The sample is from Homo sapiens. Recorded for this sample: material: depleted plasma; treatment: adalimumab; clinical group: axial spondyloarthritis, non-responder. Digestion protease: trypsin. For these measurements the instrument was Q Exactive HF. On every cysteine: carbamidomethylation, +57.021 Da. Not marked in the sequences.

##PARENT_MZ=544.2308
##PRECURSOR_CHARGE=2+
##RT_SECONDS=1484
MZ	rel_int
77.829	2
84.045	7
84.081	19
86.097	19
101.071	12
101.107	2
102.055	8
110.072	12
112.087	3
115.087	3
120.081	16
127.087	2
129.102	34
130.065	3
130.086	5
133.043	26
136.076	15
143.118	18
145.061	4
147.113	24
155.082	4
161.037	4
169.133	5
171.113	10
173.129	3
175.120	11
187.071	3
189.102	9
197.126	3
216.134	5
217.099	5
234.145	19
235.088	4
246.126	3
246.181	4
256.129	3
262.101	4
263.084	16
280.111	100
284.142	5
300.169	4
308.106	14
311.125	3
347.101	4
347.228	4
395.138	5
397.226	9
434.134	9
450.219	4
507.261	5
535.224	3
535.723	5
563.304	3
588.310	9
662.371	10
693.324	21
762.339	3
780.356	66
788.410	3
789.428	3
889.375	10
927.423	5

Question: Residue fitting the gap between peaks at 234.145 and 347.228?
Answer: Difference 113.083, in line with leucine or isoleucine (L/I) (residue mass 113.084).

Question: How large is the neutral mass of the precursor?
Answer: With 1.00728 as the proton mass, (m/z − 1.00728) × 2 = 1086.447 Da.

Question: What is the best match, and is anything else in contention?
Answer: CFSGQ(deam)CISK (0.98)

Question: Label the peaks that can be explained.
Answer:
mz,ion
147.113,y1
234.145,y2
347.228,y3
507.261,y4
693.324,y6
780.356,y7
927.423,y8
308.106,b2
395.138,b3
129.102,y1-H2O
130.086,y1-NH3
216.134,y2-H2O
762.339,y7-H2O
133.043,a1
280.111,a2
535.224,p-H2O(2+)
535.723,p-NH3(2+)
145.061,internal-SG
187.071,internal-GQ(deam)
347.101,internal-GQ(deam)C
434.134,internal-SGQ(deam)C
84.081,Imm-K-NH3
86.097,Imm-L/I
101.107,Imm-K
120.081,Imm-F

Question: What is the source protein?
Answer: Complement component C7 (C7, P10643), residues 91 to 99.

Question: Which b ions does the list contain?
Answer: b2 and b3.

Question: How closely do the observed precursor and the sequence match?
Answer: Against the calculated m/z of 544.2310, the error is -0.3 ppm.